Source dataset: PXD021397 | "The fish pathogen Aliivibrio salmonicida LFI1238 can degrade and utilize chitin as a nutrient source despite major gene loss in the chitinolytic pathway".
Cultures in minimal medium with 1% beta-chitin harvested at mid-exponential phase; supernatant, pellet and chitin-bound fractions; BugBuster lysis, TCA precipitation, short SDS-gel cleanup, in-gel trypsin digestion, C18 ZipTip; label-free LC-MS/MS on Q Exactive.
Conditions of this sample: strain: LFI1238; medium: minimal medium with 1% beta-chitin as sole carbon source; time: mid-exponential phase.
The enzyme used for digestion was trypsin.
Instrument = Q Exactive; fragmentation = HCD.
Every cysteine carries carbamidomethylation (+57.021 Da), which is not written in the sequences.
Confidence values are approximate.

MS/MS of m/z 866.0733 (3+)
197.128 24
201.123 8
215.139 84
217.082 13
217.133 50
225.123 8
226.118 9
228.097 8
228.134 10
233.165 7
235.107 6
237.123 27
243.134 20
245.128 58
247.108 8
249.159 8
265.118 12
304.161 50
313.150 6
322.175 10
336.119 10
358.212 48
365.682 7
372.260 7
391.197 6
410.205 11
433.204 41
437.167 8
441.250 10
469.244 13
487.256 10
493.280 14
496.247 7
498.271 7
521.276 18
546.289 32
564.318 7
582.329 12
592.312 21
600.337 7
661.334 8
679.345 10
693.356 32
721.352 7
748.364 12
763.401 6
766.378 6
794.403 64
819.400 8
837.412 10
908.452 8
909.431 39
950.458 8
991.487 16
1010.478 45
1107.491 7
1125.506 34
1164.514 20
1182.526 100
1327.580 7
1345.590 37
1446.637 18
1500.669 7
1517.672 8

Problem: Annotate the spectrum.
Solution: 215.139 = a2 | 217.082 = int(DT) | 217.133 = int(PF-CO) | 225.123 = b2-H2O | 235.107 = int(YA) | 237.123 = int(TY-CO) | 243.134 = b2 | 245.128 = int(PF) | 247.108 = int(TY-H2O) | 265.118 = int(TY) | 304.161 = y2 | 322.175 = b3-H2O | 336.119 = int(YGD) | 358.212 = int(IPF) | 433.204 = y3 | 437.167 = int(TYGD) | 469.244 = b4-H2O | 487.256 = b4 | 521.276 = int(PFLY) | 546.289 = y4 | 582.329 = b5-H2O | 592.312 = int(PFLYA) | 600.337 = b5 | 679.345 = int(PFLYAS) | 693.356 = y5 | 763.401 = b6 | 794.403 = y6 | 909.431 = y7 | 1010.478 = y8 | 1107.491 = y9-H2O | 1125.506 = y9 | 1164.514 = y10-H2O | 1182.526 = y10 | 1327.580 = y11-H2O | 1345.590 = y11 | 1446.637 = y12 | 1517.672 = y13

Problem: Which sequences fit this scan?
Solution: EIPFLYASSAATYGDTDTFIEER
Confidence in the match: confident

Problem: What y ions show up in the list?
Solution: y2, y3, y4, y5, y6, y7, y8, y9, y10, y11, y12 and y13.